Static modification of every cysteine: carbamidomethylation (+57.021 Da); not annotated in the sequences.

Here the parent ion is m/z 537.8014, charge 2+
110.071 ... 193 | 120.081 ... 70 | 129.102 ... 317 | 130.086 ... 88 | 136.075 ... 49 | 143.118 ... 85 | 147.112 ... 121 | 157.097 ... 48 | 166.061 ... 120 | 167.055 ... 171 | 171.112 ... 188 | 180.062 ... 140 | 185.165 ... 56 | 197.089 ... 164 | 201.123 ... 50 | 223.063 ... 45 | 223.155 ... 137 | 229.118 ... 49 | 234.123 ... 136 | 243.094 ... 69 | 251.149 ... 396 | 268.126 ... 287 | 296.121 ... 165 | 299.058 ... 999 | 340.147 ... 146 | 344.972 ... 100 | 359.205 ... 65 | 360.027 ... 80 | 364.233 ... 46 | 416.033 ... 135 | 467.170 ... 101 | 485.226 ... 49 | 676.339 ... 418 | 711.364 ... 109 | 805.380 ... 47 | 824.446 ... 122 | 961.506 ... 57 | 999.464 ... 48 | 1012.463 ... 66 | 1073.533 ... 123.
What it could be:
#1 LHIFASTSAK [probable, 90%]
Formula: C49H79N13O14; Calculated mass: 1073.5869 Da; Precursor error: +1.2 ppm; Share of listed intensity explained: 29%; Cleavages seen: 4 of 9; Source protein: Long-chain fatty acid-CoA ligase (DASC09_021010, A0AAV5QJC0); Position in protein: 131-140; Neutral mass: 1073.588 Da; Stretches of unproven order: F4-A9
Identified fragments: 110.071 imm(H), 120.081 imm(F), 129.102 y1-H2O, 130.086 y1-NH3, 147.112 y1, 201.123 y2-NH3, 223.155 a2, 251.149 b2, 364.233 b3, 711.364 y7, 824.446 y8, 961.506 y9

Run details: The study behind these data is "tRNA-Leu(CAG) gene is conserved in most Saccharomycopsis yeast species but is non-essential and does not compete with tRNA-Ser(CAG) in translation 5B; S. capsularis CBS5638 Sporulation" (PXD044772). Species: Saccharomycopsis capsularis. Enzyme: trypsin. Data were collected on Q Exactive. Charge deconvolution was applied to those fragments whose charge was readable.